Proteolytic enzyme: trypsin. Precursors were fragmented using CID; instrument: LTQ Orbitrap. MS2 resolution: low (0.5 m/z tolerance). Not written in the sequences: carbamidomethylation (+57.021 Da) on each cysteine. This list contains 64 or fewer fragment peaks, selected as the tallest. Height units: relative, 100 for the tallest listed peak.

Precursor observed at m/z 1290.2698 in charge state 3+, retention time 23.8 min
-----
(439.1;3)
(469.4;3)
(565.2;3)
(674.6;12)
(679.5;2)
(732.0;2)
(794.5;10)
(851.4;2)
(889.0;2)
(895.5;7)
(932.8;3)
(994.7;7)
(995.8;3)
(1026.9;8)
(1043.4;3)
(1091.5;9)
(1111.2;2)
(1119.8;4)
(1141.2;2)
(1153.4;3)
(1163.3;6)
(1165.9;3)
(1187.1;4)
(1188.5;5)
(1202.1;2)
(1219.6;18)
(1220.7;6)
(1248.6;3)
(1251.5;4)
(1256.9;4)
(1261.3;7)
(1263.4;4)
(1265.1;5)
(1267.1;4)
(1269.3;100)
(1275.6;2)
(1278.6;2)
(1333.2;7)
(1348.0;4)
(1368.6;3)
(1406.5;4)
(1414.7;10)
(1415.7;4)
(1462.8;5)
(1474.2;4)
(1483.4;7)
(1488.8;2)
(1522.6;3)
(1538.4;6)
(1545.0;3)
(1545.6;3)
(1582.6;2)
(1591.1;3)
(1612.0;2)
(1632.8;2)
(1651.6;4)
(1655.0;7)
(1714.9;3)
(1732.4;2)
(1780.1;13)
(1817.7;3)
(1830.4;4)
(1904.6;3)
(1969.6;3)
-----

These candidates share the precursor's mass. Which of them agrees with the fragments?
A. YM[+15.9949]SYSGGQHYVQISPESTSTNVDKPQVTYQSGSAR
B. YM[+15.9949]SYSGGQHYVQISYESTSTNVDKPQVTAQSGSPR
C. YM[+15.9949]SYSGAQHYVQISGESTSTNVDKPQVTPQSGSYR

Option: C; peptide: YM[+15.9949]SYSGAQHYVQISGESTSTNVDKPQVTPQSGSYR. Number of matched b and y ions: 6 for A, 4 for B and 25 for C.

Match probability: 99%
Assignments: y(7) (794.5); y(8) (895.5); y(12)++ (674.6); y(13) (1462.8); y(13)++ (732.0); y(17)++ (932.8); y(20)++ (1091.5); y(21)++ (1119.8); y(22)++ (1163.3); y(25)++ (1333.2); y(27)++ (1483.4); y(31)++ (1655.0); y(33)++ (1780.1); b(16) (1817.7); y(11) or y(23)++ (1219.6); b(12)-NH3 or y(26)++ (1414.7)